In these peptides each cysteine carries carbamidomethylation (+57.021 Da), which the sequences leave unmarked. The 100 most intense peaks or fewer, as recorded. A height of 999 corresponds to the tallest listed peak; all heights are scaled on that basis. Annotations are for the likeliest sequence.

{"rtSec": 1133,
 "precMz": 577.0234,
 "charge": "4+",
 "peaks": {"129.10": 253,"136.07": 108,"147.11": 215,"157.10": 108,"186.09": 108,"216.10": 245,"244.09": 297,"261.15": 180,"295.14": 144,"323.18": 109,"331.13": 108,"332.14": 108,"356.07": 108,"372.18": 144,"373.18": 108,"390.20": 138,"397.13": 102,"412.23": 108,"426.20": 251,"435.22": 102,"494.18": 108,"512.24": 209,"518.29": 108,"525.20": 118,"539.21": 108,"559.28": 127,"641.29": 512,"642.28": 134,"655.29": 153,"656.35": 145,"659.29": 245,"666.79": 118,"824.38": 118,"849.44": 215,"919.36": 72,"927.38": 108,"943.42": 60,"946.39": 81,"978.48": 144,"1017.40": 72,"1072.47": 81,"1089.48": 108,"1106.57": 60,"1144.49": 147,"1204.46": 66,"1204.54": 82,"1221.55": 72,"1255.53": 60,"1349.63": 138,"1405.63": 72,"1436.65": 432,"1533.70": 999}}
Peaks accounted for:
147.11	y1
261.15	y2
390.20	y3
518.29	y4
849.44	y7
978.48	y8
1221.55	y10
1349.63	y11
1436.65	y12
1533.70	y13
331.13	b3
659.29	b6
129.10	y1-H2O
372.18	y3-H2O
1204.54	y10-NH3
666.79	y11-NH3++
641.29	b6-H2O
642.28	b6-NH3
323.18	internal-GHK
Call: SQDQVTIPSQDQEHGHKENK - 99%
Formula: C94H149N31O37 | Theoretical neutral mass: 2304.0731 Da | Error: -3.7 ppm | From protein: Semenogelin-2 (SEMG2, P0C7A5) | Residues: 445-464 | Organism: Pongo pygmaeus | Precursor neutral mass: 2304.064 Da | Order not fixed by the main ion series: S1-D3, Q4-T6, D11-Q12, H14-H16

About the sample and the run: Species in the dataset: Pan troglodytes and Pongo pygmaeus. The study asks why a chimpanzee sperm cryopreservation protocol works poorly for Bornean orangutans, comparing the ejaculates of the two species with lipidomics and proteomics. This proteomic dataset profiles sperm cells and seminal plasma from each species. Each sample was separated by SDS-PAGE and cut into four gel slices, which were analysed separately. Conditions of this sample: material: seminal plasma. The proteins underwent trypsin digestion. Measured on Orbitrap Fusion.